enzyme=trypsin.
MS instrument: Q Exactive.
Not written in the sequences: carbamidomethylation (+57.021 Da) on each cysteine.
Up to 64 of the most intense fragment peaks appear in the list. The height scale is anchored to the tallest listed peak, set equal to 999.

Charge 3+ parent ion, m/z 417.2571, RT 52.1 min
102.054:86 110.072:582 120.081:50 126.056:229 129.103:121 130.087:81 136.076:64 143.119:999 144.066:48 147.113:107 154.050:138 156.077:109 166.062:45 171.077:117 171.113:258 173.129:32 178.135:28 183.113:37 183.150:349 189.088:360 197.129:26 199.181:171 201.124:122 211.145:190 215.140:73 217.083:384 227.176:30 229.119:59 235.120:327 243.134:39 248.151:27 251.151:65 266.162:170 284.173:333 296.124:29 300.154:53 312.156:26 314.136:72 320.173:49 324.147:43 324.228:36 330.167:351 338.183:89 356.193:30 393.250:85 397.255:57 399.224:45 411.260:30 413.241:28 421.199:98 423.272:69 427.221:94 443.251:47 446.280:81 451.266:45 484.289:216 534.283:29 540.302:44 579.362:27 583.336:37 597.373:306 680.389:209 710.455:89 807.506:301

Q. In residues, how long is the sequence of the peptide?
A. The peptide is 11 residues long.

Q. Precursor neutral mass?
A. 1248.749 Da, obtained as 3 × (m/z − 1.00728).

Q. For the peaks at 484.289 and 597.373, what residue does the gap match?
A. Taking the difference yields 113.084, in agreement with leucine or isoleucine (L/I), residue mass 113.084.

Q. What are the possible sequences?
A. SEIIPIISLHK (confidence 99%)

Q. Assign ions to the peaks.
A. 102.05 -> immonium E; 110.07 -> immonium H; 129.10 -> y1-H2O; 130.09 -> y1-NH3; 147.11 -> y1; 189.09 -> a2; 217.08 -> b2; 266.16 -> y2-H2O; 284.17 -> y2; 312.16 -> b3-H2O; 320.17 -> internal SLH-H2O; 324.23 -> internal IIP; 330.17 -> b3; 338.18 -> internal SLH; 397.26 -> y3; 411.26 -> internal PIIS; 443.25 -> b4; 451.27 -> internal ISLH; 484.29 -> y4; 540.30 -> b5; 579.36 -> y5-H2O; 597.37 -> y5; 710.46 -> y6; 807.51 -> y7

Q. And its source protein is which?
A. Chemotaxis protein CheW (cheW, A0A0B7GQA5, Treponema phagedenis), residues 54 to 64; number of other genes with the same peptide: 1.

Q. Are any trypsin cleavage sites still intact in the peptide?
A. The peptide contains none.

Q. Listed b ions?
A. b2, b3, b4 and b5.